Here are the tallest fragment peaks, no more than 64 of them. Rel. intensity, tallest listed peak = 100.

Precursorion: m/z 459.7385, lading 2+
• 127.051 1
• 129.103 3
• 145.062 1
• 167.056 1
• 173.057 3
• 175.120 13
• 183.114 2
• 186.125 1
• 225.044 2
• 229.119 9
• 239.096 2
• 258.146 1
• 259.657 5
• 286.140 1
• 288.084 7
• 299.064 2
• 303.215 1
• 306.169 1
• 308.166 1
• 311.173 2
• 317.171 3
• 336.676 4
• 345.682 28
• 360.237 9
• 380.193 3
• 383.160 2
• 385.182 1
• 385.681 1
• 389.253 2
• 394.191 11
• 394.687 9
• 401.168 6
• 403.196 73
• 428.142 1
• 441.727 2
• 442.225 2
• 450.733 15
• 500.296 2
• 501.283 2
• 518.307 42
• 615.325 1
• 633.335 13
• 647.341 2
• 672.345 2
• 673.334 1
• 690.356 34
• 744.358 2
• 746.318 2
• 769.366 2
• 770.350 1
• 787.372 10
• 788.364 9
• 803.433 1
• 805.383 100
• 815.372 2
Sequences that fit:
- LN(+0.98)GDGTGKR (confidence 99%)
Mods: deamidation on N2
Elemental formula: C36H63N13O15
Intensity explained: 90%
Bonds covered: 7 of 8
Assignments: 145.062 = internal N(+0.98)G-CO, 173.057 = internal N(+0.98)G, 175.120 = y1, 186.125 = internal GK, 229.119 = b2, 258.146 = a3, 259.657 = y5²⁺, 286.140 = b3, 288.084 = internal N(+0.98)GD, 303.215 = y2, 308.166 = y6-H2O²⁺, 317.171 = y6²⁺, 336.676 = y7-H2O²⁺, 345.682 = y7²⁺, 360.237 = y3, 383.160 = b4-H2O, 394.191 = y8-H2O²⁺, 401.168 = b4, 403.196 = y8²⁺, 450.733 = p-H2O²⁺, 500.296 = y5-H2O, 501.283 = y5-NH3, 518.307 = y5, 615.325 = y6-H2O, 633.335 = y6, 672.345 = y7-H2O, 673.334 = y7-NH3, 690.356 = y7, 744.358 = b8, 787.372 = y8-H2O, 788.364 = y8-NH3, 805.383 = y8

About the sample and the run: Species: Homo sapiens. The peptide ions were fragmented by HCD.